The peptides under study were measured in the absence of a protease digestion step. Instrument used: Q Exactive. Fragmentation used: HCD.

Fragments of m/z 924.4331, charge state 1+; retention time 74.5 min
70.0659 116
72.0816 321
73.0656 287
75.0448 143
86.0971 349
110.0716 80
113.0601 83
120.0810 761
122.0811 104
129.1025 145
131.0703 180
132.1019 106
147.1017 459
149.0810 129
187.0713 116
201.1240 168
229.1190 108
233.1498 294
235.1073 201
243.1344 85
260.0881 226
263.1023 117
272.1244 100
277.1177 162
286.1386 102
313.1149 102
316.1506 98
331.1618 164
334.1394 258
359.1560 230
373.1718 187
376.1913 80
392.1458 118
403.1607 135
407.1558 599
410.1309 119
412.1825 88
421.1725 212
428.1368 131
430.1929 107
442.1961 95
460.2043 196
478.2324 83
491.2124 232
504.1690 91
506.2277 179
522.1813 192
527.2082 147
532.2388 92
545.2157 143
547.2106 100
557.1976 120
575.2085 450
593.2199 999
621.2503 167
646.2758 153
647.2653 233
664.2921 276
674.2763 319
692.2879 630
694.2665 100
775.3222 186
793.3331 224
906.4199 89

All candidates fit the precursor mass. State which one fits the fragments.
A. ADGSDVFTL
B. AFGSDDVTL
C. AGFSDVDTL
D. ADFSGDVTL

D: ADFSGDVTL. The b and y ion matches total 6 for A, 5 for B, 4 for C and 8 for D.

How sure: firm, 99%
Peak assignments: 72.08 V immonium, 86.10 L/I immonium, 120.08 F immonium, 132.10 y1, 187.07 b2, 201.12 int VT, 233.15 y2, 235.11 int FS, 260.09 int SGD, 263.10 int DF, 272.12 int GDV, 316.15 int DVT, 334.14 b3, 359.16 int SGDV, 373.17 int GDVT, 403.16 b4-H2O, 407.16 int DFSG, 421.17 b4, 575.21 b6-H2O, 593.22 b6, 664.29 a7, 674.28 b7-H2O, 692.29 b7, 775.32 b8-H2O, 793.33 b8, 906.42 precursor-H2O